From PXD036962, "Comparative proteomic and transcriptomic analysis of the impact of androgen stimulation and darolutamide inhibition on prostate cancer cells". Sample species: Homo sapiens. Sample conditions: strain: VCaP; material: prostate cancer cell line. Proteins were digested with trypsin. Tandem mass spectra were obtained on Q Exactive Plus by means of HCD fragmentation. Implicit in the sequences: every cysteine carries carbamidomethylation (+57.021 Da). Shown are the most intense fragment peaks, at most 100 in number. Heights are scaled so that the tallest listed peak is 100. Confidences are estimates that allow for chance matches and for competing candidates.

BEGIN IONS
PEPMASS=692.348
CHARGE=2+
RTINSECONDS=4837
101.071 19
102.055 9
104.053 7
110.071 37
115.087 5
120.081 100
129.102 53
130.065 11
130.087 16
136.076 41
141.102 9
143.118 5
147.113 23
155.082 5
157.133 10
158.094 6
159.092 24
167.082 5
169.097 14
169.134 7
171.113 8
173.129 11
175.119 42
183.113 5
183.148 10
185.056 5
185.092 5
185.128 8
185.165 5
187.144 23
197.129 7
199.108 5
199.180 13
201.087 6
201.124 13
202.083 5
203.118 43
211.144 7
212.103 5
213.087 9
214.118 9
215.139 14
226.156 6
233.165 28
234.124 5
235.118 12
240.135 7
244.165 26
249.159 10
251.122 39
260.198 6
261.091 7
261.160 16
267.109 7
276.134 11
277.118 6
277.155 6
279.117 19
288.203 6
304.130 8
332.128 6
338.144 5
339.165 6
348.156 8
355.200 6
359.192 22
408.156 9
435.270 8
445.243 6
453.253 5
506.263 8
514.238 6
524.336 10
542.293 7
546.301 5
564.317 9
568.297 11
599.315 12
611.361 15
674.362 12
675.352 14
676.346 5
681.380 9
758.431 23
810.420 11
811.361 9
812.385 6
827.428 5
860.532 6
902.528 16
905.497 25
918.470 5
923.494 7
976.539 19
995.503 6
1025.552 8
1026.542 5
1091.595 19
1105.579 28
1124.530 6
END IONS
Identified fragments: 102.06 = imm. E | 104.05 = imm. M | 110.07 = imm. H | 120.08 = imm. F | 158.09 = y1-NH3 | 175.12 = y1 | 251.12 = a2 | 279.12 = b2 | 288.20 = y2 | 332.13 = MEA internal | 348.16 = EAF internal | 408.16 = b3 | 453.25 = y7++ | 524.34 = y4 | 611.36 = y5 | 758.43 = y6 | 905.50 = y7 | 976.54 = y8 | 1105.58 = y9
Suggested sequence: FMEAFFSHVLR (confidence 99%)
Elemental formula: C66H94N16O15S
Backbone bonds with an ion: 8 of 10
Source protein: Leucine-rich repeat-containing protein 41 (LRRC41, Q15345)
Location: 128-138
Precursor neutral mass: 1382.681 Da
Order taken from the database: F1-M2, H8-V9